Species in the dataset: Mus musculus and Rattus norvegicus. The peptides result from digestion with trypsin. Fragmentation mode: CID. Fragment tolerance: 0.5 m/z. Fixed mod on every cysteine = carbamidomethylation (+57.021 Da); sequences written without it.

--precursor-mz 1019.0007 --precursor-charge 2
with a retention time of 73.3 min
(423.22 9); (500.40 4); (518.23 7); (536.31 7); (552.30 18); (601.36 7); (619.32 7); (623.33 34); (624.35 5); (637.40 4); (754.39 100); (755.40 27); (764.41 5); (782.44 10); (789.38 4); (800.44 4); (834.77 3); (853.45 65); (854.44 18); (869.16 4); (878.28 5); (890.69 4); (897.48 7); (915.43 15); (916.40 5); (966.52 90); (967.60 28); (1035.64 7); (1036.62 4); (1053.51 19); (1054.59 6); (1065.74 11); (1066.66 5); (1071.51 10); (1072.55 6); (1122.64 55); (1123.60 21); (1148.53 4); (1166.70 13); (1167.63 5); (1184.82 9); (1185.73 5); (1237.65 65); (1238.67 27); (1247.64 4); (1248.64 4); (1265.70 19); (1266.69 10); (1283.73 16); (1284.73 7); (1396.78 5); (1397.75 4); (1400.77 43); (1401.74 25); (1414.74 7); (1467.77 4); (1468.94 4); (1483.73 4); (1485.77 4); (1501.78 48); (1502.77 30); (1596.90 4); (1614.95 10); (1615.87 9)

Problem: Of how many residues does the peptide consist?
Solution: The peptide is 18 residues long.

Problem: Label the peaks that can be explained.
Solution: y4 (552.30), y5 (623.33), y6 (754.39), y7 (853.45), y8 (966.52), y9 (1065.74), y10 (1122.64), y11 (1237.65), y12 (1400.77), y13 (1501.78), b5 (536.31), b6 (637.40), b7 (800.44), b8 (915.43), b10 (1071.51), b12 (1283.73), b13 (1414.74), b14 (1485.77), y13-H2O (1483.73), b5-H2O (518.23), b7-H2O (782.44), b8-H2O (897.48), b10-H2O (1053.51), b11-H2O (1166.70), b12-H2O (1265.70), b13-H2O (1396.78), b14-H2O (1467.77), b4 or y3 (423.22), y14 or b15 (1614.95), y5 iso1 (624.35), y6 iso1 (755.40), y7 iso1 (854.44), b8 iso1 (916.40), y8 iso1 (967.60), b10-H2O iso1 (1054.59), y9 iso1 (1066.66), b10 iso1 (1072.55), y10 iso1 (1123.60), y11 iso1 (1238.67), b12-H2O iso1 (1266.69), b12 iso1 (1284.73), b13-H2O iso1 (1397.75), y12 iso1 (1401.74), y13 iso1 (1502.77)

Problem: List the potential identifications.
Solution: YTSALTYDGVLVMAETFR
How sure: 99%

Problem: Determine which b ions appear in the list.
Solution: b5, b6, b7, b8, b10, b12, b13 and b14.

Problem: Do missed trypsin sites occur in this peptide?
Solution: Count: 0.